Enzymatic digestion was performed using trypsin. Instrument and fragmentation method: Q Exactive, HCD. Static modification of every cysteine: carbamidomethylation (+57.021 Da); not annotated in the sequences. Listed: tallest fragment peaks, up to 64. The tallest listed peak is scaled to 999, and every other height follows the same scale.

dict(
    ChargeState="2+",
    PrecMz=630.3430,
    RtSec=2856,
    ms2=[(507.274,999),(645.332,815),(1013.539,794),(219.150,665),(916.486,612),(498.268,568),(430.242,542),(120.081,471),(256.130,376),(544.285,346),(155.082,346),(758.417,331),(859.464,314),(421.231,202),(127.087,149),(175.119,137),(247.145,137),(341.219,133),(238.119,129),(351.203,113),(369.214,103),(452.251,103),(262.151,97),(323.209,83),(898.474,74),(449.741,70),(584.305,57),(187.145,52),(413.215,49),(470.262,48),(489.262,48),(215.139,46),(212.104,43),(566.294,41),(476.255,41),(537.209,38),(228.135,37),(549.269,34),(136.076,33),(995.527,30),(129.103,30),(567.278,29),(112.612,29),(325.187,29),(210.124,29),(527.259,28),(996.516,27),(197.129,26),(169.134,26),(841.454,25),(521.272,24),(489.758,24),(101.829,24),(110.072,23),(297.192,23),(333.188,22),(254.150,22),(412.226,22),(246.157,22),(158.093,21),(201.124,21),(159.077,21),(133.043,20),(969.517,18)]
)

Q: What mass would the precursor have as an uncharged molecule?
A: 1258.671 Da, the result of (m/z minus 1.00728) times 2.

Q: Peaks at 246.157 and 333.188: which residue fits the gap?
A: The spacing of 87.031 matches serine (S), whose residue mass is 87.032.

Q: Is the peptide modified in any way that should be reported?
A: Nope.

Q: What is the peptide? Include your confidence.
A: FVPGTLTNPSAR, probability 99%

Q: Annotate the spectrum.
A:
120.081,imm(F)
127.087,internal PG-CO
155.082,internal PG
158.093,y(1)-NH3+
159.077,internal GT
169.134,internal VP-CO
175.119,y(1)+
187.145,internal TL-CO
197.129,internal VP
212.104,internal NP
215.139,internal TL
219.150,a(2)+
238.119,internal PGT-H2O
246.157,y(2)+
247.145,b(2)+
254.150,internal VPG
256.130,internal PGT
333.188,y(3)+
369.214,internal PGTL
412.226,y(4)-H2O+
413.215,y(4)-NH3+
421.231,y(8)-H2O++
430.242,y(4)+
449.741,y(9)-H2O++
470.262,internal PGTLT
498.268,y(10)-H2O++
507.274,y(10)++
527.259,y(5)-NH3+
544.285,y(5)+
584.305,internal PGTLTN
645.332,y(6)+
758.417,y(7)+
841.454,y(8)-H2O+
859.464,y(8)+
898.474,y(9)-H2O+
916.486,y(9)+
995.527,y(10)-H2O+
996.516,b(10)-H2O+
1013.539,y(10)+

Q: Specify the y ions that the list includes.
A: y1, y2, y3, y4, y5, y6, y7, y8, y9 and y10.

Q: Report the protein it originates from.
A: Small ribosomal subunit protein uS2 (rps2, Q6LZG2), residues 97 to 108.

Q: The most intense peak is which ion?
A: At m/z 507.274: y(10)++, corresponding to the last 10 residues (PGTLTNPSAR), charge 2+.